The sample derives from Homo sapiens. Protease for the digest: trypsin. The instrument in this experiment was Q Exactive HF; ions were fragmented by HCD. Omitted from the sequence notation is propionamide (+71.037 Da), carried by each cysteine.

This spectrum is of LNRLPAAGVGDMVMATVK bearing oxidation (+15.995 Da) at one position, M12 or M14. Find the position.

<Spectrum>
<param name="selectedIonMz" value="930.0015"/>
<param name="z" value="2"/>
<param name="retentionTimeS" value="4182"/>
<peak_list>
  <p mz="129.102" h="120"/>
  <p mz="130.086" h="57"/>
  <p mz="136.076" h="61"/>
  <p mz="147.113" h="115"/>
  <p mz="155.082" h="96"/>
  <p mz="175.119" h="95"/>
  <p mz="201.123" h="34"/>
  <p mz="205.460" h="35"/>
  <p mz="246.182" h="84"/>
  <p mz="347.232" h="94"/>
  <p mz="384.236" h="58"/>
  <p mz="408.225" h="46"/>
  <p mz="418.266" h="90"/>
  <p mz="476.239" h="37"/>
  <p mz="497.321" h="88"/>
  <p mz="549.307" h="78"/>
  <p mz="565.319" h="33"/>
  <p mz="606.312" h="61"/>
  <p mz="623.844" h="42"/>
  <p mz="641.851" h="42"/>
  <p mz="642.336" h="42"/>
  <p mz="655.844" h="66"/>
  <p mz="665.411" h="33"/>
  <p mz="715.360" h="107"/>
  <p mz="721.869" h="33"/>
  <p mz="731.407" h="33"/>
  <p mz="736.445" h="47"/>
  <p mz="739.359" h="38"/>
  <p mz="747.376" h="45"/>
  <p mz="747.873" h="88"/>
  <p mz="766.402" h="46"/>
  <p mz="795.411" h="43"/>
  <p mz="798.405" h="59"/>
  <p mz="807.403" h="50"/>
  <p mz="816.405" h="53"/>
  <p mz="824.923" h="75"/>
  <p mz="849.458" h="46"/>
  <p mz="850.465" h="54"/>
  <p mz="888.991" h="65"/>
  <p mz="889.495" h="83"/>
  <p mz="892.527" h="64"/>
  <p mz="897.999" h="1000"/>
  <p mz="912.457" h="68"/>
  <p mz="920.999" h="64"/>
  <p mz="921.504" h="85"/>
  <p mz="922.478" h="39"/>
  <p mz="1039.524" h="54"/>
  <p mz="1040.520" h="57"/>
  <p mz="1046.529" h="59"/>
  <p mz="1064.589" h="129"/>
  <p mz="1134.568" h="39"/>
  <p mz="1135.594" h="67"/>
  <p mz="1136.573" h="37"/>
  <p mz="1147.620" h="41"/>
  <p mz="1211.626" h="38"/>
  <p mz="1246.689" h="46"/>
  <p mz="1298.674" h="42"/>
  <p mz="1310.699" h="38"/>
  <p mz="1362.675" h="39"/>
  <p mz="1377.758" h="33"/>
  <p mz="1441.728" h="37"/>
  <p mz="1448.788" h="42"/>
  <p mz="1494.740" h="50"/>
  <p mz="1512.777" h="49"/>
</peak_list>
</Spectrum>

LNRLPAAGVGDM(+15.99)VMATVK, modified at M12. Putting the modification on M12 matches y5 at 549.307, b12^2 at 606.312 and b13^2 at 655.844; putting it on M14 does not.

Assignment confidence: near certain, 99%
Identified fragments: {"precursor-CH4SO^2": 897.999, "b11": 1064.589, "y1-H2O": 129.102, "y1": 147.113, "y3": 347.232, "y4": 418.266, "b15-H2O^2": 747.873, "b4": 497.321, "precursor-H2O^2 13C": 921.504, "y2": 246.182, "y5": 549.307, "b13^2": 655.844, "precursor-H2O^2": 920.999, "b9": 892.527, "b12^2": 606.312, "b16-H2O^2": 798.405, "b3": 384.236, "y1-NH3": 130.086, "b16^2": 807.403, "b15-H2O": 1494.740, "b15": 1512.777, "b7": 736.445, "b13-CH4SO": 1246.689, "y7": 795.411, "y14-CH4SO": 1298.674, "b12-CH4SO": 1147.620, "y14": 1362.675, "b13": 1310.699, "b12": 1211.626, "b14": 1441.728, "b6": 665.411}